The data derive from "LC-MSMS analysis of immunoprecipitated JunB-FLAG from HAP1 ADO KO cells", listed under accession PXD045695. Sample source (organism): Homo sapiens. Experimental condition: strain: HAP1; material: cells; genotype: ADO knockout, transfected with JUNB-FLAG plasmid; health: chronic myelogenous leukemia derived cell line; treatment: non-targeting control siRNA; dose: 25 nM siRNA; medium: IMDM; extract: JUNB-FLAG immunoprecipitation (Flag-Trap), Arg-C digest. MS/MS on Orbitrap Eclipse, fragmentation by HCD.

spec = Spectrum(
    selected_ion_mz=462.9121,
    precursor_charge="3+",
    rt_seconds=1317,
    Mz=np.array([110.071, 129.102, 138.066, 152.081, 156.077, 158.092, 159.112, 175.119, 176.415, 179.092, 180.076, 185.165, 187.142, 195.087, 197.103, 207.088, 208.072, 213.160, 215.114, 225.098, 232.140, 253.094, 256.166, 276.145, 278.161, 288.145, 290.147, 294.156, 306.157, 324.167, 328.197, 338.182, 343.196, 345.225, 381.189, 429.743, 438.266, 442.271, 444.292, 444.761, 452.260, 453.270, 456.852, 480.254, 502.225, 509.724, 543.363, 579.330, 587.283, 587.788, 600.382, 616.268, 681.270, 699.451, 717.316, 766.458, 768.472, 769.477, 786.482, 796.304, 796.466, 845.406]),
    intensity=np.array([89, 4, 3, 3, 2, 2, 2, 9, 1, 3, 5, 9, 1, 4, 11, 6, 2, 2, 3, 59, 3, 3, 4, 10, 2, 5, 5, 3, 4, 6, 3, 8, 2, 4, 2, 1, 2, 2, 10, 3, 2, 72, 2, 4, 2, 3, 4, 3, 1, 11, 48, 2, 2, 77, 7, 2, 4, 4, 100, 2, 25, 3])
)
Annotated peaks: 175.12 y1, 290.15 y2, 502.23 y4, 616.27 y5, 717.32 y6, 845.41 y7, 587.79 y10 2+, 213.16 b2, 158.09 y1-NH3, 185.17 a2
Ranked matches: {"VIDTIKTNPDDR": "highly likely"}
Formula: C58H99N17O22
Calculated mass: 1385.7151 Da
Intensity explained: 8%
Bonds covered: 7 of 11
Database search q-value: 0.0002
Protein match: Thymidylate synthase (TYMS, P04818)
Residues: 164-175
Protein's organism: Homo sapiens
Observed mass: 1385.714 Da
Order not fixed by the main ion series: V1-I2, D3-I5, P9-D10
Probably co-isolated: HSVGVVIGR (2+, m/z 462.27): 225.10 b2, 232.14 y2, 324.17 b3, 345.23 y3, 381.19 b4, 444.29 y4, 480.25 b5, 543.36 y5, 600.38 y6, 699.45 y7, 786.48 y8